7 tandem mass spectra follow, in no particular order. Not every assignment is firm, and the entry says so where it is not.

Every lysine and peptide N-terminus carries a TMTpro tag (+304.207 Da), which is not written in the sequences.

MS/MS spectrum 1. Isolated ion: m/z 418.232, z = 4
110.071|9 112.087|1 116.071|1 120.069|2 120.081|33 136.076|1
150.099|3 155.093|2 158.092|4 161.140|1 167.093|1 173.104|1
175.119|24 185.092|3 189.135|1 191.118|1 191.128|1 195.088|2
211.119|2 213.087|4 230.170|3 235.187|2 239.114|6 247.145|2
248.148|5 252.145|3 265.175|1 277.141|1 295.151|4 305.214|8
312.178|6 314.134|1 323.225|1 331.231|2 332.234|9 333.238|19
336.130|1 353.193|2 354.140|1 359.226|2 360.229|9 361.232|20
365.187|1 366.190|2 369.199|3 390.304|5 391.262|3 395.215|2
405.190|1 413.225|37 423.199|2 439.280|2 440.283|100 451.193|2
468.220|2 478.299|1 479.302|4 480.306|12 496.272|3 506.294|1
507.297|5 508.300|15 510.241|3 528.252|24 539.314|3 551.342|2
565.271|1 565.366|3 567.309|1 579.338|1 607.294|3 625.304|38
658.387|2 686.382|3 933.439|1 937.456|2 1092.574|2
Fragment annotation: no assignments
Rank 1: no reliable match

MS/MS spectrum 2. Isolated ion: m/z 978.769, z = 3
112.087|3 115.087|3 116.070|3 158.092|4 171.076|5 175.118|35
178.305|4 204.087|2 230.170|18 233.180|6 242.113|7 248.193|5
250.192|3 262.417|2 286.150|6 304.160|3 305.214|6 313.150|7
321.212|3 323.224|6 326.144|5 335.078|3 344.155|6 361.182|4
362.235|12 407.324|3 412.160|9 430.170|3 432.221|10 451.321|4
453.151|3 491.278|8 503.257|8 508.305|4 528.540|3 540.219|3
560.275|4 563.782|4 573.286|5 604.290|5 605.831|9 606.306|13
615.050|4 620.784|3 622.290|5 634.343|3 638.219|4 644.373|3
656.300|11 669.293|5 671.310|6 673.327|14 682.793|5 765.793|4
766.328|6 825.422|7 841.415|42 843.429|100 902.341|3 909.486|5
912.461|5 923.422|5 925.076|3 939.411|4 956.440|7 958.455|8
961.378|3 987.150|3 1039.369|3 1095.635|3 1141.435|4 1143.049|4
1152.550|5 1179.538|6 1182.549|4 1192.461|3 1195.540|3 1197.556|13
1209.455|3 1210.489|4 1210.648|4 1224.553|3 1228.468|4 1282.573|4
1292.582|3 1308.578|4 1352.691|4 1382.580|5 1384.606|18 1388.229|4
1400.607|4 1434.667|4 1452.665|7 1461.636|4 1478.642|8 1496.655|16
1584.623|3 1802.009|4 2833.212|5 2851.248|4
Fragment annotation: no assignments
Rank 1: unassigned

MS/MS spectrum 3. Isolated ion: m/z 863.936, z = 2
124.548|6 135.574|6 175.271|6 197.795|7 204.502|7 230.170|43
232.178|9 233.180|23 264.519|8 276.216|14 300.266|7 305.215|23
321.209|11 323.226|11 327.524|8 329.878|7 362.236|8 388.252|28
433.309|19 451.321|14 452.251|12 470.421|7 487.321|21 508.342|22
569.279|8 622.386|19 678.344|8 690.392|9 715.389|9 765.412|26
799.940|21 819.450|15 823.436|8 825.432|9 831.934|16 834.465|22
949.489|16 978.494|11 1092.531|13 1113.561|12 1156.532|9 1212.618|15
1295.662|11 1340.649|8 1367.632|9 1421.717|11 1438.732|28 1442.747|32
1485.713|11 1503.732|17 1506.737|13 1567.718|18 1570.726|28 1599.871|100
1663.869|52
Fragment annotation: [(305.215, "intact tag"), (433.309, "y1-H2O"), (451.321, "y1"), (452.251, "b1"), (487.321, "b2-CH4SO"), (508.342, "y2"), (622.386, "y3"), (765.412, "b4-CH4SO"), (831.934, "parent-CH4SO++"), (834.465, "y5-CH4SO"), (949.489, "y6-CH4SO")]
Rank 1: M(ox)VYDM(ox)ENGK
How sure: 50%

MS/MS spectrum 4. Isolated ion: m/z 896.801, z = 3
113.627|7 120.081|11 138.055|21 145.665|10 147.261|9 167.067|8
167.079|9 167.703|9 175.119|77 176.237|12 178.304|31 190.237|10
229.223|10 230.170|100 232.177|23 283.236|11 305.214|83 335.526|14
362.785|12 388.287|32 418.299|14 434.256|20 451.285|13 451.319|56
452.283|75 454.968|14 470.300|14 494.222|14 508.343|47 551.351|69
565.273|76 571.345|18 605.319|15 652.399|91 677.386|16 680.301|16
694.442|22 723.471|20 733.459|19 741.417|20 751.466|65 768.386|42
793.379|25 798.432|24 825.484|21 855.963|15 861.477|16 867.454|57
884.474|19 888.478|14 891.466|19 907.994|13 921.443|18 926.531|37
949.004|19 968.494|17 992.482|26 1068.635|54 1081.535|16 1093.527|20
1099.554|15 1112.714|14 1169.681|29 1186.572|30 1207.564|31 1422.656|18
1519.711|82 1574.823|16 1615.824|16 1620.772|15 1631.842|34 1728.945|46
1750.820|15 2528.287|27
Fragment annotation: no assignments
Rank 1: not identified

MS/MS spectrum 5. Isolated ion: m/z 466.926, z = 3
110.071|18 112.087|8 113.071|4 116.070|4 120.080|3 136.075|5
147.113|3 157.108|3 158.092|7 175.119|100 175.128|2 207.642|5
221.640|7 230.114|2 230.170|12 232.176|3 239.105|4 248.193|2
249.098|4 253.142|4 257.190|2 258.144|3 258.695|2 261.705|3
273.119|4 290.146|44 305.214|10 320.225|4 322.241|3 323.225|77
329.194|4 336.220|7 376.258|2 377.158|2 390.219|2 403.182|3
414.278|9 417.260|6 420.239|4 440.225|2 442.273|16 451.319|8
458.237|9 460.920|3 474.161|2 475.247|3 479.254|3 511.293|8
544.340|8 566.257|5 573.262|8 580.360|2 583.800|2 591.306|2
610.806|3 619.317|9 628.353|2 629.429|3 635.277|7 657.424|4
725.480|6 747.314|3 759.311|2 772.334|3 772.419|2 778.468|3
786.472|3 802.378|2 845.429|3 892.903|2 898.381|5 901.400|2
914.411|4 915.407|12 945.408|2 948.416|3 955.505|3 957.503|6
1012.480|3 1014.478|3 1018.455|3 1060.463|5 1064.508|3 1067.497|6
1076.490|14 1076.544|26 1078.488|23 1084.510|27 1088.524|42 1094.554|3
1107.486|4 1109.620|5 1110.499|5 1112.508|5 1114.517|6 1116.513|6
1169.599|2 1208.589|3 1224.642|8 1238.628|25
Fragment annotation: no assignments
Rank 1: no confident match

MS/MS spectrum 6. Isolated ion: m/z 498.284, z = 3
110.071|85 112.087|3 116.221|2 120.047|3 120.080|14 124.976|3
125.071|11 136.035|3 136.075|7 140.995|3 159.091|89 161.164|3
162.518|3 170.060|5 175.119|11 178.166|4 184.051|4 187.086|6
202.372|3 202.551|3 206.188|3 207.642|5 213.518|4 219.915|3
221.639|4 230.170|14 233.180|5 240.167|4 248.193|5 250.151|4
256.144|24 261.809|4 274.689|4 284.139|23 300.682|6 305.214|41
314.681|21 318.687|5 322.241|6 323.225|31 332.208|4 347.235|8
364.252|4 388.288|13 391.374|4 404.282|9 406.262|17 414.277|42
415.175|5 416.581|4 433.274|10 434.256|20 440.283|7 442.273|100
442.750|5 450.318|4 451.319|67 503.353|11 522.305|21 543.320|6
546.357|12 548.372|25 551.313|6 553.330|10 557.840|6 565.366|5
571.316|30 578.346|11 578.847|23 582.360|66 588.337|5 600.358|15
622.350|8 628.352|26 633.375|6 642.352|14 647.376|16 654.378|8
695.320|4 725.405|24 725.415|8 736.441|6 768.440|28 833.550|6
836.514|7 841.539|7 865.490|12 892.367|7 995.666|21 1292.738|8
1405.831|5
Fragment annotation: no assignments
Rank 1: no peptide assigned

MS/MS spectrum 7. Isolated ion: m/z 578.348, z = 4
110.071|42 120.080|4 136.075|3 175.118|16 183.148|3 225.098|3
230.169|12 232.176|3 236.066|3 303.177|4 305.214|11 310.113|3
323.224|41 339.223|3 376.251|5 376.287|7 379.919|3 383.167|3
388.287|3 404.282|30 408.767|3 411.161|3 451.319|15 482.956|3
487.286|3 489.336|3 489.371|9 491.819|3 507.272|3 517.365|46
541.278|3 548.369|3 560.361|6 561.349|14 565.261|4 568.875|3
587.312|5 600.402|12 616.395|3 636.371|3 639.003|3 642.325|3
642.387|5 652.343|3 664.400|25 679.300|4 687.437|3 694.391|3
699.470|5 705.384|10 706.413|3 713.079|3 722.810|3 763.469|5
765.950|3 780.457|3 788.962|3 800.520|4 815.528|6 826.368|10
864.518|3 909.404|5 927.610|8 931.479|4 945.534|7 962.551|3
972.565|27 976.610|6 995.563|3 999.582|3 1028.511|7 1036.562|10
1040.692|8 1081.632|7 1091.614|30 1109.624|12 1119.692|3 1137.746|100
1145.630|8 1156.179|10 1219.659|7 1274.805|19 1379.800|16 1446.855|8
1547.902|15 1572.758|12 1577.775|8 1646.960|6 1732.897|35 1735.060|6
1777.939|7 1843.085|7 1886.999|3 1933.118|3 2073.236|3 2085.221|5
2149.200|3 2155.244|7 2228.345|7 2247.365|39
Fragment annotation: no assignments
Rank 1: no reliable match

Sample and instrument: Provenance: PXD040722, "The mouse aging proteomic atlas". Sampled organism(s): Mus musculus. Cleaved with trypsin. The instrument was Orbitrap Fusion Lumos.